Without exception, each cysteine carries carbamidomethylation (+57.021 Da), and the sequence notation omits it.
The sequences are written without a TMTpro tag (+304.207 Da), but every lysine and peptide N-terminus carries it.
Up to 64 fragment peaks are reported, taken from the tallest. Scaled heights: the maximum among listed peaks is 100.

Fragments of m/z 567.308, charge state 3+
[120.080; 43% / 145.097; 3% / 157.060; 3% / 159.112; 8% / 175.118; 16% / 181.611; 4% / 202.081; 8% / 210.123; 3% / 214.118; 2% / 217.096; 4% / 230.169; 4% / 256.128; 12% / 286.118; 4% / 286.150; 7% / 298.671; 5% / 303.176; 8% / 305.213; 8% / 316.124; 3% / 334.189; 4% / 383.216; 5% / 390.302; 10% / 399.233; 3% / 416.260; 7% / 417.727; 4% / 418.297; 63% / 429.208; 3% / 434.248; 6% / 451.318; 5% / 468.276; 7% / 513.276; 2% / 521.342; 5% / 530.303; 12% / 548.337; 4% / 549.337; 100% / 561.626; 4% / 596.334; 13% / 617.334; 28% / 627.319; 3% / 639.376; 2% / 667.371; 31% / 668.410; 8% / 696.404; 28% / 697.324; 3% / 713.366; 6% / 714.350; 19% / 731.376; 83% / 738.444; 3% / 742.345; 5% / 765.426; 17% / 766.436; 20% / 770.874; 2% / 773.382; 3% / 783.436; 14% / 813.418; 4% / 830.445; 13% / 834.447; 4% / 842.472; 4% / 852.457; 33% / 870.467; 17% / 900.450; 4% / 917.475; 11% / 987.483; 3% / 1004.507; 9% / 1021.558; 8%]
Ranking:
1. LMFSSVNSNLQR, near certain, 99%
PTMs: only the fixed ones
Molecular formula: C67[13C]7H123N19[15N]2O22S
Theoretical neutral mass: 1698.9048 Da
Share of listed intensity explained: 77%
Bond coverage: 11 of 11
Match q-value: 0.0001
Protein: E3 ubiquitin-protein ligase MARCHF5 (MARCHF5, Q9NX47)
Protein positions: 226-237
Protein's organism: Homo sapiens
Fragment assignments: 175.12 y1, 303.18 y2, 416.26 y3, 530.30 y4, 617.33 y5, 731.38 y6, 830.45 y7, 917.48 y8, 1004.51 y9, 418.30 b1, 549.34 b2, 696.40 b3, 783.44 b4, 870.47 b5, 286.15 y2-NH3, 399.23 y3-NH3, 513.28 y4-NH3, 713.37 y6-H2O, 714.35 y6-NH3, 813.42 y7-NH3, 900.45 y8-NH3, 987.48 y9-NH3, 765.43 b4-H2O, 852.46 b5-H2O, 390.30 a1, 521.34 a2, 668.41 a3, 842.47 a5, 561.63 prec-NH3^3+, 202.08 int. NS, 214.12 int. VN, 316.12 int. NSN, 429.21 int. NSNL, 120.08 imm F, 305.21 cleaved tag

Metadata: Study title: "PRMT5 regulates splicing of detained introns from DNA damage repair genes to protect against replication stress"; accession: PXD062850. Taxon: Homo sapiens. Urea lysis, reduction and alkylation, chloroform-methanol precipitation, LysC/trypsin digestion, TMT labelling, basic pH reversed-phase fractionation (96 concatenated to 24, 12 analysed), LC-MS/MS on Orbitrap Eclipse. Experimental condition: material: Merkel cell carcinoma cells. Protease: trypsin. Precursors were fragmented using HCD; instrument: Orbitrap Eclipse.